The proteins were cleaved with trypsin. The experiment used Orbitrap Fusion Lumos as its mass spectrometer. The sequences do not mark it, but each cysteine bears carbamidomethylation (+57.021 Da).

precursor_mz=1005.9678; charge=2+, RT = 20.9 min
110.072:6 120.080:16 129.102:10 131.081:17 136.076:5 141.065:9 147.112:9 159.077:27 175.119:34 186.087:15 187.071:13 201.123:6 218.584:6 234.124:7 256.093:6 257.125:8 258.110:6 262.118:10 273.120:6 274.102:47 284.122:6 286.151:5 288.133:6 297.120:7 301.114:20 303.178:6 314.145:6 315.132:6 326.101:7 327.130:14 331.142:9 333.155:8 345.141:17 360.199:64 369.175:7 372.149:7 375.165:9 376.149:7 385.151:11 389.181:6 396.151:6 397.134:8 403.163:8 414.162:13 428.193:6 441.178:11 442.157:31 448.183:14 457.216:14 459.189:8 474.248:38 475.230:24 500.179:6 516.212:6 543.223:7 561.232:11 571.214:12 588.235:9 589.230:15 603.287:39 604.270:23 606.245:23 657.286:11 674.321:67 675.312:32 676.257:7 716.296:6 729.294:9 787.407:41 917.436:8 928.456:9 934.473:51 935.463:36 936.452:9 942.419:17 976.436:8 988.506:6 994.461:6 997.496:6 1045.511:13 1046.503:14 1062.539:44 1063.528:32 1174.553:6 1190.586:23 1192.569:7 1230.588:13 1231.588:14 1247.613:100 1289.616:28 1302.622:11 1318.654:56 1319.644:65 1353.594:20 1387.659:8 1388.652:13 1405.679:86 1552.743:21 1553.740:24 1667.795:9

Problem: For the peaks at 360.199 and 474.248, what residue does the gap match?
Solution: The two peaks differ by 114.049; this matches asparagine (N), residue mass 114.043.

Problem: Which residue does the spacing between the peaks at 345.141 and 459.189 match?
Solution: The difference is 114.048, which corresponds to asparagine (N), residue mass 114.043.

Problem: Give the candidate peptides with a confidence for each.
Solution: SADANFSAGQQFLAENGQR (almost certain)

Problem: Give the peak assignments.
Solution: y1+ (175.12) | y2+ (303.18) | y3+ (360.20) | y4+ (474.25) | y5+ (603.29) | y6+ (674.32) | y7+ (787.41) | y8+ (934.47) | y9+ (1062.54) | y10+ (1190.59) | y11+ (1247.61) | y12+ (1318.65) | y13+ (1405.68) | y14+ (1552.74) | b2+ (159.08) | b3+ (274.10) | b4+ (345.14) | b5+ (459.19) | b6+ (606.25) | y2-NH3+ (286.15) | y4-NH3+ (457.22) | y6-NH3+ (657.29) | y8-NH3+ (917.44) | y9-NH3+ (1045.51) | y11-NH3+ (1230.59) | y13-H2O+ (1387.66) | y13-NH3+ (1388.65) | b2-H2O+ (141.07) | b3-H2O+ (256.09) | b4-H2O+ (327.13) | b5-H2O+ (441.18) | b5-NH3+ (442.16) | b6-H2O+ (588.24) | b6-NH3+ (589.23) | b7-NH3+ (676.26) | a2+ (131.08) | internal AN (186.09) | internal AD (187.07) | internal NF-CO (234.12) | internal QQ (257.13) | internal ADA (258.11) | internal NF (262.12) | internal AEN-H2O (297.12) | internal DAN (301.11) | internal GQQ (314.15) | internal AEN (315.13) | internal ANF (333.16) | internal ADAN (372.15) | internal DANF (448.18) | immonium F (120.08) | y11-NH3+ iso1 (1231.59) | y14+ iso1 (1553.74)